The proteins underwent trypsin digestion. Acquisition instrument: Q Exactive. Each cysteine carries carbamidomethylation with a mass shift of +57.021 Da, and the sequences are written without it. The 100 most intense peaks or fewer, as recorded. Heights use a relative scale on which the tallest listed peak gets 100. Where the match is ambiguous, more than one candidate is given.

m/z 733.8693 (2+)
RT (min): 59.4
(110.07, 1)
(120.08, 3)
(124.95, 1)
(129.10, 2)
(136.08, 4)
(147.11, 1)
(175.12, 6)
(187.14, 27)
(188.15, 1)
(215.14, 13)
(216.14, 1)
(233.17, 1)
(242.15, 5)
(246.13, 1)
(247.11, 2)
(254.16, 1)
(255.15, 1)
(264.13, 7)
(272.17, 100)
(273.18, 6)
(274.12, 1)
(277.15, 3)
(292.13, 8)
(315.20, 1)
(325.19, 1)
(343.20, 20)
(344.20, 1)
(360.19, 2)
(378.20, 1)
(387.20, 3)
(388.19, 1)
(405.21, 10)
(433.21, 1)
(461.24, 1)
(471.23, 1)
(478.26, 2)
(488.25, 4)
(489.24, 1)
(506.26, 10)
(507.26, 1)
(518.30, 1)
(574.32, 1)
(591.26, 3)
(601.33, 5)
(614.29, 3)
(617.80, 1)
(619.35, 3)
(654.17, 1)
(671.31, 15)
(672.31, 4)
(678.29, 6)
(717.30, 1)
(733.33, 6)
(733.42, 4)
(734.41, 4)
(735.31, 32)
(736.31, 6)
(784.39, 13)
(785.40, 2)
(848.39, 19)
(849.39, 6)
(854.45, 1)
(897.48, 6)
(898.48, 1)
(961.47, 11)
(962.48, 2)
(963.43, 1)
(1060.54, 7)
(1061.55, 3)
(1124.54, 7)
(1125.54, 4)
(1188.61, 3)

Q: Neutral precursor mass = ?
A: Taking the proton mass 1.00728 off the m/z and then multiplying by 2 gives 1465.724 Da.

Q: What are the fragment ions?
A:
175.12: y(1)+
272.17: y(2)+
387.20: y(3)+
591.26: y(5)+
678.29: y(6)+
848.39: y(8)+
961.47: y(9)+
1124.54: y(10)+
215.14: b(2)+
343.20: b(3)+
506.26: b(4)+
619.35: b(5)+
254.16: y(2)-H2O+
255.15: y(2)-NH3+
614.29: y(6)-CH4SO+
671.31: y(7)-CH4SO+
717.30: y(7)-H2O+
897.48: y(9)-CH4SO+
1060.54: y(10)-CH4SO+
1188.61: y(11)-CH4SO+
617.80: y(11)-H2O++
325.19: b(3)-H2O+
488.25: b(4)-H2O+
601.33: b(5)-H2O+
187.14: a(2)+
315.20: a(3)+
478.26: a(4)+
242.15: int. IQ
264.13: int. QY-CO
277.15: int. YL
292.13: int. QY
405.21: int. IQY
518.30: int. IQYL
136.08: immonium Y
188.15: a(2)+ isotope
216.14: b(2)+ isotope
273.18: y(2)+ isotope
507.26: b(4)+ isotope
672.31: y(7)-CH4SO+ isotope
849.39: y(8)+ isotope
962.48: y(9)+ isotope
1061.55: y(10)-CH4SO+ isotope
1125.54: y(10)+ isotope

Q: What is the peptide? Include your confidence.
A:
#1 TIQYLIGSGM[Oxidation]DPR (confidence 99%)

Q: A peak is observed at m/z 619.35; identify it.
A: It is b(5)+ at m/z 619.35: the first 5 residues (TIQYL), charge 1+.